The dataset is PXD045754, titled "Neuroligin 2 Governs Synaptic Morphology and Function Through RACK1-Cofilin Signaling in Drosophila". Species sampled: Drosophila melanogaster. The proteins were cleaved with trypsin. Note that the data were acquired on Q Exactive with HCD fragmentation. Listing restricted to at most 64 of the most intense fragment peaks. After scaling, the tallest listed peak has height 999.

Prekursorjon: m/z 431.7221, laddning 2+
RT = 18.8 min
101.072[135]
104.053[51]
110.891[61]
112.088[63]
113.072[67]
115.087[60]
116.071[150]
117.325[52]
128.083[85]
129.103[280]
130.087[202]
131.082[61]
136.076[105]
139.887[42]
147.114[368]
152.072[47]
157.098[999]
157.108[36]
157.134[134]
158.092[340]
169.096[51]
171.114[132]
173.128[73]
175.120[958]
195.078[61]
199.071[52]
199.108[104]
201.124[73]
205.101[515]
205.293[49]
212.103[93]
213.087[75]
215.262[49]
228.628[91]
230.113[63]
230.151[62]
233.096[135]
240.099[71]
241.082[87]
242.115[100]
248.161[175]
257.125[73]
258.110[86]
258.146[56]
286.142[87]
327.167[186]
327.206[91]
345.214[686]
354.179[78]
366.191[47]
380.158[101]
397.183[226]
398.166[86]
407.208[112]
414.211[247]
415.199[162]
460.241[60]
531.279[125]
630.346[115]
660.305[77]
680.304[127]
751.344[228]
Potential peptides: {"TMVADPTK": "confident"}
Mods: none | Formula: C36H63N9O13S | Share of listed intensity explained: 31% | Cleavages seen: 6 of 7 | Precursor neutral mass: 861.430 Da
Fragment matches: 147.114 (y1); 248.161 (y2); 345.214 (y3); 460.241 (y4); 531.279 (y5); 630.346 (y6); 233.096 (b2); 129.103 (y1-18); 130.087 (y1-17); 230.151 (y2-18); 327.206 (y3-18); 205.101 (a2); 286.142 (int VAD); 104.053 (imm(M))